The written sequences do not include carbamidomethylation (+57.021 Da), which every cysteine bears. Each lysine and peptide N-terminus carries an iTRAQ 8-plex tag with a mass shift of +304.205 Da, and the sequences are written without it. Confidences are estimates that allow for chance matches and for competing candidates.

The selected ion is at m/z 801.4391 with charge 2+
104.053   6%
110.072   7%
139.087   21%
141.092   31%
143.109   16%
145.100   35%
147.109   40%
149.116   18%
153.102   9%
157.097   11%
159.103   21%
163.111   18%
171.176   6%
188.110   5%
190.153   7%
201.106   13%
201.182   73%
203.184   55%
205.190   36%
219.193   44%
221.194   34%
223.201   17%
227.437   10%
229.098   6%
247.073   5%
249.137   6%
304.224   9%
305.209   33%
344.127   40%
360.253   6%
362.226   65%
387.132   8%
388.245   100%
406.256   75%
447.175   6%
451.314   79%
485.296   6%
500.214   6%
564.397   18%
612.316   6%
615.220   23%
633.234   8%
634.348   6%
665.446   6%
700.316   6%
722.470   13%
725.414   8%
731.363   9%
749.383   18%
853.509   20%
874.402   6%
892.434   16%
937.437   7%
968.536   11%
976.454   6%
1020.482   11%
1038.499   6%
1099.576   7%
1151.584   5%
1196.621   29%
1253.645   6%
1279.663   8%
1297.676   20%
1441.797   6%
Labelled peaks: 451.31 = y1, 564.40 = y2, 665.45 = y3, 722.47 = y4, 853.51 = y5, 968.54 = y6, 1099.58 = y7, 1196.62 = y8, 406.26 = b1, 634.35 = b3, 749.38 = b4, 937.44 = b6, 1038.50 = b7, 1151.58 = b8, 485.30 = b2-H2O, 731.36 = b4-H2O, 1020.48 = b7-H2O, 344.13 = internal PMD, 633.23 = internal PMDMGT, 104.05 = immonium M, 305.21 = intact tag
Candidate sequences:
1. TPMDMGTIK: very high, 99%
Precursor mass error: -8.8 ppm | Intensity explained: 33% | Backbone bonds with an ion: 8 of 8 | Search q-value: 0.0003 | Measured neutral mass: 1600.864 Da | Order not fixed by the main ion series: none

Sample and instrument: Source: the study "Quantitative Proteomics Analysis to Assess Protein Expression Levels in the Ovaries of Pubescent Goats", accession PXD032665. Biological source: Capra hircus. Proteins were proteolysed with trypsin. Mass spectrometer used: Q Exactive HF.